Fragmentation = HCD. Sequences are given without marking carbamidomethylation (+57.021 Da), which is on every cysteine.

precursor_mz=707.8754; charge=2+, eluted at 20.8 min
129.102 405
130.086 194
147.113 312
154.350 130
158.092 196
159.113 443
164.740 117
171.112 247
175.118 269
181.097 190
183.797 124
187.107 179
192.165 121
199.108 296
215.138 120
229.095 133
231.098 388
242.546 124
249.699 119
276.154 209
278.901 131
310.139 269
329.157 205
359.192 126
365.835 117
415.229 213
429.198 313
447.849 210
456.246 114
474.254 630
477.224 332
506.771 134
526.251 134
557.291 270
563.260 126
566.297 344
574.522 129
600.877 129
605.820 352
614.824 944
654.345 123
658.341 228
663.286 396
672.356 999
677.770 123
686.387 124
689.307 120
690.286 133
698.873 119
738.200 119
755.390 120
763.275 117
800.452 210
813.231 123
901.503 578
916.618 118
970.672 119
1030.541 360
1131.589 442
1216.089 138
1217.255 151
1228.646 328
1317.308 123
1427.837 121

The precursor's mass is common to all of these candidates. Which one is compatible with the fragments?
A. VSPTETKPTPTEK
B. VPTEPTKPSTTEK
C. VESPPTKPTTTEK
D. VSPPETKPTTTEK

VSPTETKPTPTEK, choice A. b and y ions matched in the spectrum: 13 for A, 3 for B, 3 for C and 8 for D.

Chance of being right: 99%
Ion assignments: y6 at 672.36; y11²⁺ at 614.82; y4 at 474.25; y8 at 901.50; a2 at 159.11; y10 at 1131.59; y1-H2O at 129.10; int TE at 231.10; y9 at 1030.54; y11-H2O²⁺ at 605.82; y10²⁺ at 566.30; y11 at 1228.65; int PTET at 429.20; y1 at 147.11; int PT at 199.11; y5-H2O at 557.29; int PT-CO at 171.11; y12²⁺ at 658.34; y7 at 800.45; y2 at 276.15; y1-NH3 at 130.09; int PT-H2O at 181.10; b2 at 187.11; y9-H2O²⁺ at 506.77; int PTPTE at 526.25; y3-H2O at 359.19; y6-H2O at 654.35; precursor-H2O²⁺ at 698.87; y4-H2O at 456.25